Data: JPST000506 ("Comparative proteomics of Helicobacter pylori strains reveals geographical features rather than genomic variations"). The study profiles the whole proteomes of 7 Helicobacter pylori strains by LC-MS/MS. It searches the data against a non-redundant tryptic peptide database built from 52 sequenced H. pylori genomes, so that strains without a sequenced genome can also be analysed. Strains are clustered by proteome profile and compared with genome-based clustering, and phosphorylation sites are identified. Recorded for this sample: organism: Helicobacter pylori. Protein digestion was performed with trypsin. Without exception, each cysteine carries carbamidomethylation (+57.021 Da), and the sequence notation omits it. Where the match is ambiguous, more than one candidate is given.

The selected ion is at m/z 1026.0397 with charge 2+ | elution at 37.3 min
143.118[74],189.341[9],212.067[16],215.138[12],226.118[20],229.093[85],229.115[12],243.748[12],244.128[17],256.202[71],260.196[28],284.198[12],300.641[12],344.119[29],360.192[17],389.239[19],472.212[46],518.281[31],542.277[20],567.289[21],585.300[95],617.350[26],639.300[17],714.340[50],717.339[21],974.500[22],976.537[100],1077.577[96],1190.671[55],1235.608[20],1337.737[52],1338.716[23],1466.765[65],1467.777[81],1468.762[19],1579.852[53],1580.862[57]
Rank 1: NNDKIEFLTPYVVEEIK, 99%
Mods: none; Calculated mass: 2050.0623 Da; Intensity explained: 77%; Cleavages seen: 12 of 16; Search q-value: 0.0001; Neutral mass: 2050.065 Da; Order not fixed by the main ion series: P10-V12, I16-K17
Peak identities: b_2-NH3 at 212.067; int LT at 215.138; b_2 at 229.093; int DK at 244.128; y_2 at 260.196; b_3 at 344.119; int PYV at 360.192; y_3 at 389.239; b_4 at 472.212; y_4 at 518.281; b_5-H2O at 567.289; b_5 at 585.300; y_5 at 617.350; b_6 at 714.340; int PYVVEE at 717.339; b_8 at 974.500; y_8 at 976.537; y_9 at 1077.577; y_10 at 1190.671; y_11 at 1337.737; y_12 at 1466.765; y_12 M+1 at 1467.777; y_13 at 1579.852; y_13 M+1 at 1580.862